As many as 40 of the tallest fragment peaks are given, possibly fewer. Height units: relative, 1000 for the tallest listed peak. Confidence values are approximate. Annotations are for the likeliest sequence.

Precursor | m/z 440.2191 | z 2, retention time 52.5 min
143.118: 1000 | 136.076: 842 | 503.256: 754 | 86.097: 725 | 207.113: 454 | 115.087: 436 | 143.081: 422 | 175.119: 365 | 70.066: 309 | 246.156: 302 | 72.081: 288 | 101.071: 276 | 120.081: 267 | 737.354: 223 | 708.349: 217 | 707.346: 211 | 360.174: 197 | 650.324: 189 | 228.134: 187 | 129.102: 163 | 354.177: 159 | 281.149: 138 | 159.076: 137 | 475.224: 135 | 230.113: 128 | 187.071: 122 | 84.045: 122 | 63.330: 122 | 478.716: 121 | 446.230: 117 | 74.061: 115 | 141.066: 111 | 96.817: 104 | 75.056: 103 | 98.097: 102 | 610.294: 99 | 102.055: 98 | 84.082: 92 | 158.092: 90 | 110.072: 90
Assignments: 175.119 y1 +R, 246.156 y2 +A, 503.256 y5 +GAE, 650.324 y6 +F, 737.354 y7 +S, 143.081 b2 +AA, 230.113 b3 +S, 158.092 y1-17, 360.174 y7-18^2+, 115.087 a2, 84.045 imm. E-18, 102.055 imm. E, 120.081 imm. F
Potential peptides:
  AASFGAEAR 99%
Chemical formula: C37H58N12O13; Mass error: -1.1 ppm; Bonds covered: 5 of 8; Measured neutral mass: 878.424 Da

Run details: Recorded for this sample: organism: Synechococcus; treatment: cyanophage infection. Protein cleavage by trypsin. MS instrument: Q Exactive | fragmentation: HCD.